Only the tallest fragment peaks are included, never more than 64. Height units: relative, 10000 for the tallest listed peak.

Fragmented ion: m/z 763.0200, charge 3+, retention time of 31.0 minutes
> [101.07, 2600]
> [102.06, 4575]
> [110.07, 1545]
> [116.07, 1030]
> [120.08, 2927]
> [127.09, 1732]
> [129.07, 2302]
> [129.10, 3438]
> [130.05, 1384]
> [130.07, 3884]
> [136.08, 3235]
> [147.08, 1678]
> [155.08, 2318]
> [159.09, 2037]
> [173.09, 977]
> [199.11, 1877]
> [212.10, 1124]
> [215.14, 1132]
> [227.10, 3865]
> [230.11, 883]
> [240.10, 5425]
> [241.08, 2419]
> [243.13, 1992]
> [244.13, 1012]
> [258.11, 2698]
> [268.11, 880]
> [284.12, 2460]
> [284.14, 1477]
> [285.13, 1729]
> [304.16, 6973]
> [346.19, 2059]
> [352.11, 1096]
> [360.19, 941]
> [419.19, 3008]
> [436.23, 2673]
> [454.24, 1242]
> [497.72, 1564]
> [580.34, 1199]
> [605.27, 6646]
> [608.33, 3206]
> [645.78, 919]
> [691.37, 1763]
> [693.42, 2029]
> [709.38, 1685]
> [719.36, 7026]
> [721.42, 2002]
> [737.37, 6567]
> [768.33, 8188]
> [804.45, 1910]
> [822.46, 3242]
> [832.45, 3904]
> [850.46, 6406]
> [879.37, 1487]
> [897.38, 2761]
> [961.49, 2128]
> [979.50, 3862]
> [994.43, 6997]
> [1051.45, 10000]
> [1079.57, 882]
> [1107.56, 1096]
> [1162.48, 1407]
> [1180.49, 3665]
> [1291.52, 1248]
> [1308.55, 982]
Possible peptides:
1) EPRAPWIEQEGPEYWDRE | very strong, 99%
Formula: C103H143N27O33; Intensity explained: 80%; Cleavages seen: 13 of 17
Matched peaks:
> [101.07, 2600] immonium Q
> [102.06, 4575] a(1)
> [110.07, 1545] ?
> [116.07, 1030] ?
> [120.08, 2927] ?
> [127.09, 1732] internal GP-CO
> [129.07, 2302] ?
> [129.10, 3438] ?
> [130.05, 1384] y(1)-H2O
> [130.07, 3884] ?
> [136.08, 3235] immonium Y
> [147.08, 1678] ?
> [155.08, 2318] internal GP
> [159.09, 2037] immonium W
> [173.09, 977] ?
> [199.11, 1877] a(2)
> [212.10, 1124] ?
> [215.14, 1132] internal IE-CO
> [227.10, 3865] b(2)
> [230.11, 883] internal EQ-CO
> [240.10, 5425] internal EQ-H2O
> [241.08, 2419] ?
> [243.13, 1992] internal IE
> [244.13, 1012] ?
> [258.11, 2698] internal EQ
> [268.11, 880] ?
> [284.12, 2460] internal EGP
> [284.14, 1477] internal PW
> [285.13, 1729] ?
> [304.16, 6973] y(2)
> [346.19, 2059] ?
> [352.11, 1096] ?
> [360.19, 941] b(6)-H2O(2+)
> [419.19, 3008] y(3)
> [436.23, 2673] b(4)-H2O
> [454.24, 1242] b(4)
> [497.72, 1564] y(7)(2+)
> [580.34, 1199] ?
> [605.27, 6646] y(4)
> [608.33, 3206] internal PRAPW
> [645.78, 919] y(10)-H2O(2+)
> [691.37, 1763] ?
> [693.42, 2029] ?
> [709.38, 1685] a(6)
> [719.36, 7026] b(6)-H2O
> [721.42, 2002] internal PRAPWI
> [737.37, 6567] b(6)
> [768.33, 8188] y(5)
> [804.45, 1910] ?
> [822.46, 3242] a(7)
> [832.45, 3904] b(7)-H2O
> [850.46, 6406] b(7)
> [879.37, 1487] y(6)-H2O
> [897.38, 2761] y(6)
> [961.49, 2128] b(8)-H2O
> [979.50, 3862] b(8)
> [994.43, 6997] y(7)
> [1051.45, 10000] y(8)
> [1079.57, 882] a(9)
> [1107.56, 1096] b(9)
> [1162.48, 1407] y(9)-H2O
> [1180.49, 3665] y(9)
> [1291.52, 1248] y(10)-NH3
> [1308.55, 982] y(10)

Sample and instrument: The sample analysed here came from Homo sapiens. The study asks why the celiac disease associated HLA-DQ variants DQ2.5, DQ2.2 and DQ7.5 carry different disease risks by comparing the self-peptides they present. HLA-DQ molecules were affinity purified from nine EBV-transformed B-lymphoblastoid cell lines, three per DQ type, and the bound peptides were eluted. Each cell line had two biological experiments, each run in triplicate by LC-MS/MS, for label-free relative quantification and binding motif analysis. The sample: strain: EBV-transformed B-lymphoblastoid cell line; material: cells; medium: RPMI with 10% fetal calf serum; extract: HLA-DQ bound peptides, anti-DQ affinity purification and acid elution; method: nano-LC C18, Q Exactive data-dependent acquisition, positive mode. Fragmentation = HCD.